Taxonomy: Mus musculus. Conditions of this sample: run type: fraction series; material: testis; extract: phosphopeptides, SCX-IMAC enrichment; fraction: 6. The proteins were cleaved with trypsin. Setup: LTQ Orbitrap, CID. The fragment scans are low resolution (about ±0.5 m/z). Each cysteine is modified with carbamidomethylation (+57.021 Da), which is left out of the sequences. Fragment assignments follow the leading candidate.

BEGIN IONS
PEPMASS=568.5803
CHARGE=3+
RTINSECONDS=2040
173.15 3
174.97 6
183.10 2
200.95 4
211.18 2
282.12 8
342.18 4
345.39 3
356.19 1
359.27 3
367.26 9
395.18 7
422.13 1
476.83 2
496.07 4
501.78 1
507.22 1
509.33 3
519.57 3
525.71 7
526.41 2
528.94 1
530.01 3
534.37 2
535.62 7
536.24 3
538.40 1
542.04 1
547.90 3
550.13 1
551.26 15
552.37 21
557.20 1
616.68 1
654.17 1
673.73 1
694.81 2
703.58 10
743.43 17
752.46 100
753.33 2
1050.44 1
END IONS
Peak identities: 173.15 = a2, 174.97 = y1, 200.95 = b2, 359.27 = b4, 367.26 = b7-H2O 2+, 525.71 = y9 2+, 547.90 = b10-H2O 2+, 703.58 = y13-H3PO4 2+, 743.43 = y13-H2O 2+, 752.46 = y13 2+, 1050.44 = y9
Rank 1: TVGTNT(+79.97)PPS(+79.97)PGFGRR 98%
Calculated mass: 1702.7230 Da
Backbone bonds with an ion: 4 of 14
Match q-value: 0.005
Protein's organism: Mus musculus
Observed mass: 1702.719 Da
Residues the ladder does not order: T1-V2, G3-T4, N5-T6, P7-R14